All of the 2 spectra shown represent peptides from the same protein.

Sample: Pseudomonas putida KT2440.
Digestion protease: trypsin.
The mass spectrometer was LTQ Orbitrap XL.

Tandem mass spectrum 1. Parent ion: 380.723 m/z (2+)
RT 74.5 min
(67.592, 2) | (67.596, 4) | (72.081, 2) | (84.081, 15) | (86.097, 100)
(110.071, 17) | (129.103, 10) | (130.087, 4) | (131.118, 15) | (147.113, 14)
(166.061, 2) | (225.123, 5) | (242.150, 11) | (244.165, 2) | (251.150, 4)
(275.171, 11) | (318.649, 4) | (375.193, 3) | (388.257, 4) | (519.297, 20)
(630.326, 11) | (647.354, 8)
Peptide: LQMLGAK
Confidence: 99%
Fragment ions:
84.081 → imm K-NH3
86.097 → imm L/I
129.103 → y1-H2O
130.087 → y1-NH3
147.113 → y1
225.123 → b2-NH3
242.150 → b2
275.171 → y3
388.257 → y4
519.297 → y5
630.326 → y6-NH3
647.354 → y6

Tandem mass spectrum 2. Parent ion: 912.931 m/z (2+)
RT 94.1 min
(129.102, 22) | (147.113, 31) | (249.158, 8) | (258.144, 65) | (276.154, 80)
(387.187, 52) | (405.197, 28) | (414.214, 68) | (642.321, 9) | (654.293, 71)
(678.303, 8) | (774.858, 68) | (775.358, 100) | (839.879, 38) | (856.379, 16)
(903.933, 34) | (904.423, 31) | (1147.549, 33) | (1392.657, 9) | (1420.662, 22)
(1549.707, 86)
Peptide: IYHIDRGYEC(cam)IEEK
Confidence: 99%
Fragment ions:
129.102 → y1-H2O
147.113 → y1
249.158 → a2
258.144 → y2-H2O
276.154 → y2
387.187 → y3-H2O
405.197 → y3
414.214 → b3
642.321 → b5
654.293 → b10++
678.303 → y5
774.858 → y12++
775.358 → b12++
839.879 → b13++
856.379 → y13++
903.933 → parent-H2O++
904.423 → parent-NH3++
1147.549 → b9
1420.662 → b11
1549.707 → b12

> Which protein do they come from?
UDP-N-acetylglucosamine 1-carboxyvinyltransferase (murA, Q88P88).

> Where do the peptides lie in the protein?
IYHIDRGYECIEEK (395-408), LQMLGAK (409-415).

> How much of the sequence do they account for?
Sequence coverage is 5% (21 of 421 residues).